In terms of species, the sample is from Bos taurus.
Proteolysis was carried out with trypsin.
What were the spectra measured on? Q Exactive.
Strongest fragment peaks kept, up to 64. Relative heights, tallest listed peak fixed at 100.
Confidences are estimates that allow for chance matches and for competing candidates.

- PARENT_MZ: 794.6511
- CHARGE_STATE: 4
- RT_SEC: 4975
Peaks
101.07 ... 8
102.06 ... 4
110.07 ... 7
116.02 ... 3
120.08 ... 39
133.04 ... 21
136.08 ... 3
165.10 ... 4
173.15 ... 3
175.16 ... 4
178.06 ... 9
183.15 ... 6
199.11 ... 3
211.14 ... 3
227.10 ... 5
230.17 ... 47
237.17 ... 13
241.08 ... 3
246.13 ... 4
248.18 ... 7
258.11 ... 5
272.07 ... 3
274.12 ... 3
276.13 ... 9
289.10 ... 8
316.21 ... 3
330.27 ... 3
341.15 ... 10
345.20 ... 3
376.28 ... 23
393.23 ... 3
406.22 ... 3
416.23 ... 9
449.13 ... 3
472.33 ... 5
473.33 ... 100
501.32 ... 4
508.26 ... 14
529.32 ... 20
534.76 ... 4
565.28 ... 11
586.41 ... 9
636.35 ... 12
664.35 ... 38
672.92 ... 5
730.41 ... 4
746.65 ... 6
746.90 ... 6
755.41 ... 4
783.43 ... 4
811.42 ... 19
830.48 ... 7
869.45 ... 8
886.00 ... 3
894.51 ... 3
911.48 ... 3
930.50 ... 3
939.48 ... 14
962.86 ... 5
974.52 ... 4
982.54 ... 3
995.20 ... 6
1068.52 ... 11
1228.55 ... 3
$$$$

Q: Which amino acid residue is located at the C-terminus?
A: K, that is, lysine.

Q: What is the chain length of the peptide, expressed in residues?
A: 21 residues long.

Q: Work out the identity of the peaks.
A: 101.07 is Q immonium; 102.06 is E immonium; 120.08 is F immonium; 133.04 is C(cam) immonium; 136.08 is Y immonium; 183.15 is internal LP-CO; 211.14 is internal LP; 230.17 is tag ion; 237.17 is y2++; 246.13 is internal C(cam)L-CO; 258.11 is internal QE; 274.12 is internal C(cam)L; 276.13 is internal FQ; 289.10 is internal C(cam)Q; 376.28 is y1; 393.23 is b1; 449.13 is internal C(cam)C(cam)Q; 473.33 is y2; 508.26 is b2; 565.28 is b3; 586.41 is y3; 636.35 is a4; 664.35 is b4; 672.92 is y8++; 783.43 is a5; 811.42 is b5; 830.48 is y11++; 886.00 is y12-NH3++; 894.51 is y12++; 911.48 is a6; 939.48 is b6; 974.52 is y13++; 1068.52 is b7; 1228.55 is b8

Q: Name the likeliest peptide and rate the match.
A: (tmt)-YN(deam)GVFQEC(cam)C(cam)QAEDK(tmt)GAC(cam)LLPK(tmt) (firm)